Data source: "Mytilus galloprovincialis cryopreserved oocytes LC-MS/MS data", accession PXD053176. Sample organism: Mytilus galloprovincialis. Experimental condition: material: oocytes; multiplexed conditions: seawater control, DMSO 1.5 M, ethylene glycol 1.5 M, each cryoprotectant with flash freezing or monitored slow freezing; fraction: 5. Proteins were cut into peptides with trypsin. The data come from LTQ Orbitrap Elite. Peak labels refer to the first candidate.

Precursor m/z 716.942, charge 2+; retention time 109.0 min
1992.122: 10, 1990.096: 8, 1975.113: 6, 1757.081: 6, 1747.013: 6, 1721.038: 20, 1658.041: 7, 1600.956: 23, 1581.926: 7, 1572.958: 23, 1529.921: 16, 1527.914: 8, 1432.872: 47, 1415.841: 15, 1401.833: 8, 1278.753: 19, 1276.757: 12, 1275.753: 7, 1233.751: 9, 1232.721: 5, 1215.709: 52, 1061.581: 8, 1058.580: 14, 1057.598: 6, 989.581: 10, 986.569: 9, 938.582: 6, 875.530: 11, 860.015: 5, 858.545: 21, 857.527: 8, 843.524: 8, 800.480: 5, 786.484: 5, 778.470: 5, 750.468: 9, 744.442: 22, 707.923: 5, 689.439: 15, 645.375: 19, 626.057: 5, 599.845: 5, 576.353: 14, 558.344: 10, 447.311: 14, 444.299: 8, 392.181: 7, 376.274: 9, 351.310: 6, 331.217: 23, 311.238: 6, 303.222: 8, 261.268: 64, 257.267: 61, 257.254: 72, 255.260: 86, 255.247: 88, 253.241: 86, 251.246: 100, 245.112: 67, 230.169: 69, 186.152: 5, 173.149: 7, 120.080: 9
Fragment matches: 230.17 is intact tag, 1432.87 is p+, 331.22 is b1+, 744.44 is b5+, 645.38 is b4+, 689.44 is y4+, 447.31 is y2+, 576.35 is y3+, 875.53 is y6+, 558.34 is b3+, 989.58 is y7+, 376.27 is y1+, 986.57 is b7+, 444.30 is b2+, 857.53 is b6+, 303.22 is a1+, 1057.60 is b8+
Sequence: [TMT6plex]-TINSVIEAK[TMT6plex] [good]
Chemical formula: C58[13C]8H115N13[15N]2O19; Monoisotopic mass: 1431.8703 Da; Intensity explained: 23%; Backbone bonds with an ion: 8 of 8; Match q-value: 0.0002; Taxon: Mytilus galloprovincialis